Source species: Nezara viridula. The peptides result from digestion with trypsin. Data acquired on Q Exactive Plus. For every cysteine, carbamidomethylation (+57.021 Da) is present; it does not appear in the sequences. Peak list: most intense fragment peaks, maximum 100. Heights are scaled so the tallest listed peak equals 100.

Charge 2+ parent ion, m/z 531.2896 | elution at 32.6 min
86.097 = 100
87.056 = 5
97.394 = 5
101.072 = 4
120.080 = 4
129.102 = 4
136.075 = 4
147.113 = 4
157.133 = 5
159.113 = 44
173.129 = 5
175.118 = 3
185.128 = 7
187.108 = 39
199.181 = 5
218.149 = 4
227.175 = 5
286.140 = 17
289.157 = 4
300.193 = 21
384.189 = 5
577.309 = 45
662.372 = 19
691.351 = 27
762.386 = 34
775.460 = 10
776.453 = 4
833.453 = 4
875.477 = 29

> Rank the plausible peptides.
1. SVLANPFGTR [confident]

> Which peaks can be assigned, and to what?
86.097 -> imm. L/I, 87.056 -> imm. N, 120.080 -> imm. F, 157.133 -> int LA-CO, 159.113 -> a2, 175.118 -> y1, 185.128 -> int LA, 187.108 -> b2, 289.157 -> y5++, 300.193 -> b3, 577.309 -> y5, 691.351 -> y6, 762.386 -> y7, 875.477 -> y8

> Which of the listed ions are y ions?
y1, y5, y6, y7 and y8.